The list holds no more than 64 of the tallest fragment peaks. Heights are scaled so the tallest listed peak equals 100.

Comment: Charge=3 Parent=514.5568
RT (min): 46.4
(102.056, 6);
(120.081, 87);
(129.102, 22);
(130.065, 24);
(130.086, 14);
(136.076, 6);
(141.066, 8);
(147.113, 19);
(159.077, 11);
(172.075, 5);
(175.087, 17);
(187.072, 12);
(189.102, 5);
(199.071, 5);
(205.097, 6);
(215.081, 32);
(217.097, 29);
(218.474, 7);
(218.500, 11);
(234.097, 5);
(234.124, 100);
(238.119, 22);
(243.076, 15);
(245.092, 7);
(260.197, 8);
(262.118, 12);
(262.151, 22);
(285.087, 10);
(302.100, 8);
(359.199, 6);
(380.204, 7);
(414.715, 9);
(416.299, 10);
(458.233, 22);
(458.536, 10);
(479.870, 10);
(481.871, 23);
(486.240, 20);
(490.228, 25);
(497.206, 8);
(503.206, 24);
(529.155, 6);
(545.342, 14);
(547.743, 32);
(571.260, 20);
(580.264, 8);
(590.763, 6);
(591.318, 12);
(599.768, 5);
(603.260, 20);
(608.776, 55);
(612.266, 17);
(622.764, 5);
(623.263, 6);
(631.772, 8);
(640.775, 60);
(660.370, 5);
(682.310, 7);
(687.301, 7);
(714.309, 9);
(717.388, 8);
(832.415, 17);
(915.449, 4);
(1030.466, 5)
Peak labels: 102.06 -> imm. E | 120.08 -> imm. F | 129.10 -> y1-H2O | 130.09 -> y1-NH3 | 147.11 -> y1 | 159.08 -> int GE-CO | 187.07 -> int GE | 205.10 -> int FG | 234.12 -> a2 | 245.09 -> b2-NH3 | 260.20 -> y2 | 262.12 -> b2 | 302.10 -> int D[Carbamidomethyl]E | 359.20 -> y5++ | 416.30 -> y3 | 458.23 -> y7-CH4SO++ | 490.23 -> y7++ | 545.34 -> y4 | 547.74 -> y8++ | 580.26 -> y9-CH4SO++ | 603.26 -> y9-H2O++ | 608.78 -> y10-CH4SO++ | 612.27 -> y9++ | 631.77 -> y10-H2O++ | 640.78 -> y10++ | 682.31 -> y11-CH4SO++ | 714.31 -> y11++ | 717.39 -> y5 | 832.42 -> y6 | 915.45 -> y7-CH4SO
Candidate: NFGEDM[Oxidation]DD[Carbamidomethyl]ERLK [fair, 80%]; or NFGEDM[Oxidation]D[Carbamidomethyl]DERLK [speculative, 5%]
Too few site-determining ions to place the modification firmly.

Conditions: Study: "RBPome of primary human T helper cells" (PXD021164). Sample: Homo sapiens. The proteins were cleaved with trypsin. Instrument: Q Exactive HF; fragmentation: HCD.